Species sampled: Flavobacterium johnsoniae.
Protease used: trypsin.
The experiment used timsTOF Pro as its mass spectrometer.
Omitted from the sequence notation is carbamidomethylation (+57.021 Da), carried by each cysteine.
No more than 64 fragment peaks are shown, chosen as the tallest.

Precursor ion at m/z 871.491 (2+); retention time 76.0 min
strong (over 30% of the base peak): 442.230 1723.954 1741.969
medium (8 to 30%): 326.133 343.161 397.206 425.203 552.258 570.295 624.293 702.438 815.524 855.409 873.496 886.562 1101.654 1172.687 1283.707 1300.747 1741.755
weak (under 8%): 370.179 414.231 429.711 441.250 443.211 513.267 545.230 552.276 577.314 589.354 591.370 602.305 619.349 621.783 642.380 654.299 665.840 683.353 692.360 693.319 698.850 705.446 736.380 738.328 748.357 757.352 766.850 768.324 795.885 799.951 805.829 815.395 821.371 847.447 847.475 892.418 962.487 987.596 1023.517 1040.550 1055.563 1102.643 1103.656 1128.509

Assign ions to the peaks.
589.35 = y5, 702.44 = y6, 815.52 = y7, 886.56 = y8, 1101.65 = y10, 1172.69 = y11, 1300.75 = y12, 343.16 = b3, 442.23 = b4, 570.30 = b5, 1040.55 = b10, 1283.71 = y12-NH3, 326.13 = b3-NH3, 425.20 = b4-NH3, 552.28 = b5-H2O, 624.29 = b6-NH3, 1023.52 = b10-NH3, 1741.97 = p

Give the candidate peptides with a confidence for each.
QVDVQANTAILTELVK (high)

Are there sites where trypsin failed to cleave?
None.

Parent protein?
Chain length determinant protein (SAMN05444388_103342, A0A1M5L5D3), residues 280 to 295; number of other genes with the same peptide: 1.